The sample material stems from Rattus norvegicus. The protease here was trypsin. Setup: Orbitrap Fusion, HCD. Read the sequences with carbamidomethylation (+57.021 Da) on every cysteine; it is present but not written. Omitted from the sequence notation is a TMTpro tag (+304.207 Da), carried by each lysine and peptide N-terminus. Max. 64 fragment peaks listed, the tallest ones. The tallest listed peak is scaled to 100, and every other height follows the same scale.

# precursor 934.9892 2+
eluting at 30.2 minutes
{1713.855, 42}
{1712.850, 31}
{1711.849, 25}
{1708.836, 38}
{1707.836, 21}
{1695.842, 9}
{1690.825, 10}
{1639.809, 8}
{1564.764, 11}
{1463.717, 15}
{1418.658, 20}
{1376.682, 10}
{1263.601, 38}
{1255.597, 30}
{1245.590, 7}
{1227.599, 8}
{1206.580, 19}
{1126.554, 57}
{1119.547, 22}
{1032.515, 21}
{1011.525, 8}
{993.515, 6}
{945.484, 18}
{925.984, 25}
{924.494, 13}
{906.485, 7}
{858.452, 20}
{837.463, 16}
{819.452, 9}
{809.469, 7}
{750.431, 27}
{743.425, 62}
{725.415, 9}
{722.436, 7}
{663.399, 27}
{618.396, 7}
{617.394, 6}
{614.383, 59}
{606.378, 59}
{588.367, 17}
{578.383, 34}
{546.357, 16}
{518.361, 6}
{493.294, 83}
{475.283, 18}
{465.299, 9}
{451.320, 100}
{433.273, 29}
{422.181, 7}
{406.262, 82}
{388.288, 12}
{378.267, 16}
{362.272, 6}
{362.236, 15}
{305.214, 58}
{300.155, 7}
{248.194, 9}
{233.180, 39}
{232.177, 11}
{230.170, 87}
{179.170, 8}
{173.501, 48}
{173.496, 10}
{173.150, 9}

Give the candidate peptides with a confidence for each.
1) TSIGSSSSDEYK, 0.99

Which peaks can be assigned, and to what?
305.214 = tag ion | 378.267 = a1 | 406.262 = b1 | 451.320 = y1 | 465.299 = a2 | 475.283 = b2-H2O | 493.294 = b2 | 578.383 = a3 | 588.367 = b3-H2O | 606.378 = b3 | 614.383 = y2 | 663.399 = b4 | 722.436 = a5 | 725.415 = y3-H2O | 743.425 = y3 | 750.431 = b5 | 809.469 = a6 | 819.452 = b6-H2O | 837.463 = b6 | 858.452 = y4 | 906.485 = b7-H2O | 924.494 = b7 | 925.984 = prec-H2O++ | 945.484 = y5 | 993.515 = b8-H2O | 1011.525 = b8 | 1032.515 = y6 | 1119.547 = y7 | 1126.554 = b9 | 1206.580 = y8 | 1227.599 = a10 | 1245.590 = y9-H2O | 1255.597 = b10 | 1263.601 = y9 | 1376.682 = y10 | 1418.658 = b11 | 1463.717 = y11

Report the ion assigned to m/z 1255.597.
The ion b10 gives the peak at m/z 1255.597; it corresponds to the first 10 residues (TSIGSSSSDE), charge 1+.

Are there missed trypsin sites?
Zero.

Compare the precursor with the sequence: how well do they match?
The calculated m/z is 934.9903, so the error is -1.2 ppm.

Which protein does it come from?
Protein piccolo (Pclo, Q9JKS6), residues 1478 to 1489.